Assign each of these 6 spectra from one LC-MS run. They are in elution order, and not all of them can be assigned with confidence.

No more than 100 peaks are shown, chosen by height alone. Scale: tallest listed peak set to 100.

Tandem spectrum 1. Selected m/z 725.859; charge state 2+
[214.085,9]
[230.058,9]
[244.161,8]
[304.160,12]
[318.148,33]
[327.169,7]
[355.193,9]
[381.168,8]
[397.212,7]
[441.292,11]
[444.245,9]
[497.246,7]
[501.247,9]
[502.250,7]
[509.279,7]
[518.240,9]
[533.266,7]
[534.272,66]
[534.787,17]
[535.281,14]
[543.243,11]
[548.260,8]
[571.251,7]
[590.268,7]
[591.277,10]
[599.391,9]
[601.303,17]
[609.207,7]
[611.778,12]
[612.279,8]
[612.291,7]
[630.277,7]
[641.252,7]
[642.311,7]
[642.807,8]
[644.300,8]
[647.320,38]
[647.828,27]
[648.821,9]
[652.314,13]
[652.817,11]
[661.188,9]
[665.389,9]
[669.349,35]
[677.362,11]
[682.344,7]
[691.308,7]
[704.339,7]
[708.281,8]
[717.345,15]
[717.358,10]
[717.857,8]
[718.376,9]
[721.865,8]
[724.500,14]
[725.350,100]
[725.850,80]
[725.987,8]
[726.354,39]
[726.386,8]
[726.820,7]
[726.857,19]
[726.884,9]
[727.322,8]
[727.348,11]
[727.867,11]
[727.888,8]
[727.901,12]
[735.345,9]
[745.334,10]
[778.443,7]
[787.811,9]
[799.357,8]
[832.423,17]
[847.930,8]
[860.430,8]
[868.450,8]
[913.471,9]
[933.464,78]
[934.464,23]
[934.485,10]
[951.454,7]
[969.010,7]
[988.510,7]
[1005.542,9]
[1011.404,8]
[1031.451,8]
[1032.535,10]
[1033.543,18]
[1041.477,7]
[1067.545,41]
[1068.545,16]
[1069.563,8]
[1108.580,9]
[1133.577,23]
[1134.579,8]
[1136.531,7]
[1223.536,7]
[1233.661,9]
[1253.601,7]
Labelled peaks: {"244.161": "y2", "669.349": "y7", "832.423": "y8", "933.464": "y9", "1032.535": "y10", "1133.577": "y11", "318.148": "b3", "355.193": "b4-CH4SO", "601.303": "b6-H2O", "718.376": "b7-CH4SO", "717.358": "p-NH3(2+)", "717.857": "p-NH3(2+) 13C", "934.464": "y9 13C", "1134.579": "y11 13C"}
Peptide: M[Oxidation]AVTVTYGGDPVPK (confidence 90%)

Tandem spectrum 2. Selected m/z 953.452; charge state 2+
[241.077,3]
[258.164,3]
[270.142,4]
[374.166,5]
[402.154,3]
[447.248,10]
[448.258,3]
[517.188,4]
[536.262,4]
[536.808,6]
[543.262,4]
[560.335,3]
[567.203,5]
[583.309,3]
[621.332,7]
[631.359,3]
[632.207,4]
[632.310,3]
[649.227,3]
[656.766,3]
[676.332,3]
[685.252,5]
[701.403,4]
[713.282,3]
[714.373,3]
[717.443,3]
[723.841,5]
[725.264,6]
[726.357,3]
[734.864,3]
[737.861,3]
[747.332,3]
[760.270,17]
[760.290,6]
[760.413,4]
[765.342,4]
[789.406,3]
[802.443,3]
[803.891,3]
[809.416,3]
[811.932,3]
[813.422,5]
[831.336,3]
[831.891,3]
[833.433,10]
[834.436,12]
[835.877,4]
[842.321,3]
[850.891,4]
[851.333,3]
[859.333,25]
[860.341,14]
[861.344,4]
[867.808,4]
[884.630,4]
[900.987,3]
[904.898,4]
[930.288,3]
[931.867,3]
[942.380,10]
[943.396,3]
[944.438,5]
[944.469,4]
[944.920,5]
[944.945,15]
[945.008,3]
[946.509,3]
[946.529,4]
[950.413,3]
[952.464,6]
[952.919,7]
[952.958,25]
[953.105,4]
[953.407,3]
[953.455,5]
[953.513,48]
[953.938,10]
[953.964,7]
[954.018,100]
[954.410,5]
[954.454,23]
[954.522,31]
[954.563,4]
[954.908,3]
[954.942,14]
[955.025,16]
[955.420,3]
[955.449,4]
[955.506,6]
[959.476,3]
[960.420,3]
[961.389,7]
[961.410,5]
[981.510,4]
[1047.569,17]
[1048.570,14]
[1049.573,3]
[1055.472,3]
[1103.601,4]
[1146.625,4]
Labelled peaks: {"447.248": "y4", "560.335": "y5", "833.433": "y8", "946.529": "y9", "1047.569": "y10", "1146.625": "y11", "402.154": "b3", "517.188": "b4", "632.207": "b5", "760.270": "b6", "859.333": "b7", "842.321": "b7-NH3", "942.380": "b8-H2O", "1055.472": "b9-H2O", "374.166": "a3", "831.336": "a7", "944.438": "p-H2O(2+)", "944.945": "p-NH3(2+)", "860.341": "b7 13C", "861.344": "b7 13C2", "1048.570": "y10 13C", "1049.573": "y10 13C2"}
Peptide: [Carbamidomethyl]-DQTDDQVTIDSALATQK (confidence 70%); or something else (confidence 30%)

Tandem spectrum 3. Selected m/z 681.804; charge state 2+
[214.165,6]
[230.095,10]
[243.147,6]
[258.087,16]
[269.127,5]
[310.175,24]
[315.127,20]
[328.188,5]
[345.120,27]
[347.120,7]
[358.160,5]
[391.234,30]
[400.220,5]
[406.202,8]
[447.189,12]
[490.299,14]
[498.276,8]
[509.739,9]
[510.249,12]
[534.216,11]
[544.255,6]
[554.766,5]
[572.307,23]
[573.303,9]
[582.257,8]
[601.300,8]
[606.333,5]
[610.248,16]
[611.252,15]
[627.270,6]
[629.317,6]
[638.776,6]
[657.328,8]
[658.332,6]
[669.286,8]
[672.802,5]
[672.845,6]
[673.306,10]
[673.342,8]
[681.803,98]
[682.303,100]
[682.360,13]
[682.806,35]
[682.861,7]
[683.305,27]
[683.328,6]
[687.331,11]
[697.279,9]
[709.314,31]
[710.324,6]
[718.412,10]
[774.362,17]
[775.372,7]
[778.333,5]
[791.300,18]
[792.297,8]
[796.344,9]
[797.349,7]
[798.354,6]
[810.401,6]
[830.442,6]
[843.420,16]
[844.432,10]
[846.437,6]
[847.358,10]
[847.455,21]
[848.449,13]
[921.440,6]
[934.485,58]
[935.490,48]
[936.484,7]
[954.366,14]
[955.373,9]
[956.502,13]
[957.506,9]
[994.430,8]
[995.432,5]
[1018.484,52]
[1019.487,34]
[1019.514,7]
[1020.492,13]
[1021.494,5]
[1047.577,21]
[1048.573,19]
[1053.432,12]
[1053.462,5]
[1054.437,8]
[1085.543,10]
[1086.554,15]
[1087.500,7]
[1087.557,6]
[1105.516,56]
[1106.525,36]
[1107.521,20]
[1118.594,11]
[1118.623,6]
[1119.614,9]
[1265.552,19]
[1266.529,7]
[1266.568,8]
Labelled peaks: {"310.175": "y2", "572.307": "y4", "687.331": "y5", "774.362": "y6", "921.440": "y7", "1018.484": "y8", "509.739": "y8(2+)", "1105.516": "y9", "1265.552": "y10", "258.087": "b2", "345.120": "b3", "791.300": "b7", "954.366": "b8", "1053.432": "b9", "391.234": "y3-H2O", "1087.500": "y9-H2O", "544.255": "y9-H2O(2+)", "230.095": "a2", "672.802": "p-H2O(2+)", "681.803": "p(2+)", "447.189": "int(PFSD)", "610.248": "int(PFSDY)", "709.314": "int(PFSDYV)", "682.303": "p(2+) 13C", "682.806": "p(2+) 13C2", "683.305": "p(2+) 13C3", "710.324": "int(PFSDYV) 13C", "775.372": "y6 13C", "792.297": "b7 13C", "955.373": "b8 13C", "1019.487": "y8 13C", "1020.492": "y8 13C2", "1021.494": "y8 13C3", "1054.437": "b9 13C", "1106.525": "y9 13C", "1107.521": "y9 13C2"}
Peptide: PC[Carbamidomethyl]SPFSDYVYK (confidence 99%)

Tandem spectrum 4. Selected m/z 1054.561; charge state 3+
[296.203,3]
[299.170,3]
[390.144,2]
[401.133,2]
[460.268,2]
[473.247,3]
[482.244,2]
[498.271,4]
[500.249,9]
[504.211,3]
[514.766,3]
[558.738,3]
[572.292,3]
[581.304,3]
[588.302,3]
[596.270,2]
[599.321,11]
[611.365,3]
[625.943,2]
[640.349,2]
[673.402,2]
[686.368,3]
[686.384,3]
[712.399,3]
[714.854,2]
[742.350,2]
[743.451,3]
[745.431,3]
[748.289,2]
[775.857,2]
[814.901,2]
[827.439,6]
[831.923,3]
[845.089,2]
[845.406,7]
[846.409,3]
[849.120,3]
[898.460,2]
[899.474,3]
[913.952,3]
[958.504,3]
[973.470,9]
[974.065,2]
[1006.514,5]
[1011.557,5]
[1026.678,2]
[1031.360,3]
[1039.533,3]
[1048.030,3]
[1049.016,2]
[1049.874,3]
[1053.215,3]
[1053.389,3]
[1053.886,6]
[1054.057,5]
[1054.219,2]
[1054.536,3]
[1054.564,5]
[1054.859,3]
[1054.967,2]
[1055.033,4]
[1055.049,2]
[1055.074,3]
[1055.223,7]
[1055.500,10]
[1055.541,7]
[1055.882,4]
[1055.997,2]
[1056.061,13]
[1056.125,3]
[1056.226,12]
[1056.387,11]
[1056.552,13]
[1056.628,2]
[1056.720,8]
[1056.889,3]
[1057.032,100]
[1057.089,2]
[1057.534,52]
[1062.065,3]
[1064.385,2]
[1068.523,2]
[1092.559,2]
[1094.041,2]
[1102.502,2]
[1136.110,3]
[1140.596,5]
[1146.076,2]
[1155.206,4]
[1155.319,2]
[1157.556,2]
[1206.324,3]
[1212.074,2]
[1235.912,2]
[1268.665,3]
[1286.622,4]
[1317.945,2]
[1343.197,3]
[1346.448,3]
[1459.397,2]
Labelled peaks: {"500.249": "b5", "599.321": "b6", "712.399": "b7", "827.439": "b8", "898.460": "b9", "1011.557": "b10", "1140.596": "b11", "1268.665": "b12", "1048.030": "b19(2+)", "745.431": "y13-NH3(2+)", "482.244": "b5-H2O", "581.304": "b6-H2O", "1039.533": "b19-NH3(2+)", "1146.076": "b21-H2O(2+)", "1054.219": "p(3+)"}
Peptide: TPMGIVLDALEQQEEGINRLTDYISKVK as its M+1 isotope (confidence 70%); or TPMGIVLDALEQQEEGIN[Deamidated]RLTDYISKVK (confidence 10%); or something else (confidence 20%)
A deamidated peptide is hard to tell from a heavier isotope of the unmodified one.

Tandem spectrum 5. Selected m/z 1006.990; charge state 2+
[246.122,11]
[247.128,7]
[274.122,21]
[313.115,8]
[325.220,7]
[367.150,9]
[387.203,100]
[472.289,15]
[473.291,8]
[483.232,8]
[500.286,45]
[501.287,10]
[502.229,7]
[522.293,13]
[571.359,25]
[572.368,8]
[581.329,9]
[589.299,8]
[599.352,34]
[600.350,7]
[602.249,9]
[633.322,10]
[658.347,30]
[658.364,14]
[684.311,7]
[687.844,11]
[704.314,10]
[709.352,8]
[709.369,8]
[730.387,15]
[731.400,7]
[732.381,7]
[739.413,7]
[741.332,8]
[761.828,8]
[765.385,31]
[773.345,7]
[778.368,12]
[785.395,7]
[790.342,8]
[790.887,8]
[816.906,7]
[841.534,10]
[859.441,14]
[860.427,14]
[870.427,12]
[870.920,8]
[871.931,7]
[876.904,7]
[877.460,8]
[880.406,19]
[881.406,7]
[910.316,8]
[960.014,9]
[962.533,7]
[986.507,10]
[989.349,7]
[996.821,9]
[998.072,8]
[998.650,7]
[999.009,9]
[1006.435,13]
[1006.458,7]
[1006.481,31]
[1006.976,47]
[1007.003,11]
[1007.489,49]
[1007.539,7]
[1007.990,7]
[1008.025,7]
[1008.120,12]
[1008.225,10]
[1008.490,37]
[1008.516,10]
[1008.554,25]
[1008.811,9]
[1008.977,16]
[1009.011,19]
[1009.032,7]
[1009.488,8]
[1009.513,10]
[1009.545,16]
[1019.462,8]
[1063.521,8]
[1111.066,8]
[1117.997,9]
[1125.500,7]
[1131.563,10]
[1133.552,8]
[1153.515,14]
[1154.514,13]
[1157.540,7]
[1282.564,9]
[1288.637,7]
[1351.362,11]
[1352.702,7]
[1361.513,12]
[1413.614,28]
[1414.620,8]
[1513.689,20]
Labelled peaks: {"522.293": "y4", "765.385": "y7", "880.406": "y8", "1153.515": "y10", "1282.564": "y11", "1413.614": "y12", "274.122": "b2", "387.203": "b3", "500.286": "b4", "599.352": "b5", "730.387": "b6", "859.441": "b7", "1019.462": "b8", "633.322": "y5-H2O", "246.122": "a2", "472.289": "a4", "571.359": "a5", "1006.481": "p(2+)", "473.291": "a4 13C", "501.287": "b4 13C", "572.368": "a5 13C", "881.406": "y8 13C", "1006.976": "p(2+) 13C", "1154.514": "y10 13C", "1414.620": "y12 13C"}
Peptide: C[Carbamidomethyl]LLIVMEC[Carbamidomethyl]LDGGELFSR as its M+1 isotope (confidence 99%)

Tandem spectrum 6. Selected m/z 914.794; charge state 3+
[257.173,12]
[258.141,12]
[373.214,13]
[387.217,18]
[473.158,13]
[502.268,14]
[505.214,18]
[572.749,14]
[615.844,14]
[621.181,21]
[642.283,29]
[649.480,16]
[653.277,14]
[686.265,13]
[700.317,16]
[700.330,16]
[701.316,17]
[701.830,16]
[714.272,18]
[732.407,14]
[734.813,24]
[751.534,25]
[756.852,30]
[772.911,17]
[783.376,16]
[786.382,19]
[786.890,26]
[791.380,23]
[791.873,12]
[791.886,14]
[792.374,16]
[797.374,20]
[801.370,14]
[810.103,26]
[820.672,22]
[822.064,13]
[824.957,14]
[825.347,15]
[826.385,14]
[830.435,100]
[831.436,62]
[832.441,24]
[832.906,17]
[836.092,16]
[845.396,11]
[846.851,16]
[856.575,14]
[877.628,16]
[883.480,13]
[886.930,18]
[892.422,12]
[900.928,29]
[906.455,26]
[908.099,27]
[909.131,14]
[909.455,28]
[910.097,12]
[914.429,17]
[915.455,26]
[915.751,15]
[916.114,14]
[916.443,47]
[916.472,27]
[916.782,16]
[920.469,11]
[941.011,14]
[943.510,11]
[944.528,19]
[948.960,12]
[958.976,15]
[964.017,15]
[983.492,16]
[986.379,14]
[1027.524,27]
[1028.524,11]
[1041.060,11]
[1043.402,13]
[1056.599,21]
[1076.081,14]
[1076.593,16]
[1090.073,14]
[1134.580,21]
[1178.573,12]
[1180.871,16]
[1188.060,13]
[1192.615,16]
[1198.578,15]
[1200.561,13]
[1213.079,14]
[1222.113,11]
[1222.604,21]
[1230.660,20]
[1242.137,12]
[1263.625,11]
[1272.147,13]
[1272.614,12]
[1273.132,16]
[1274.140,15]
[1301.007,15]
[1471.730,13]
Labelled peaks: {"830.435": "y7", "943.510": "y8", "1056.599": "y9", "1230.660": "y11", "615.844": "y11(2+)", "1178.573": "y21(2+)", "1222.113": "y22(2+)", "387.217": "b4", "700.317": "b13(2+)", "756.852": "b14(2+)", "1213.079": "y22-H2O(2+)", "791.380": "b15-H2O(2+)", "909.131": "p-NH3(3+)", "791.886": "b15-H2O(2+) 13C", "831.436": "y7 13C", "832.441": "y7 13C2", "1222.604": "y22(2+) 13C"}
Peptide: SLVSDGETWHVMGISSLLPSLEAWK (confidence 90%)

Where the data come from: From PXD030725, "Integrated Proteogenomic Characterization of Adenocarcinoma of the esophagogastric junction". The sample analysed here came from Homo sapiens. Sample details: material: esophagogastric junction tissue. Protein digestion was performed with trypsin. MS/MS acquired on autoflex.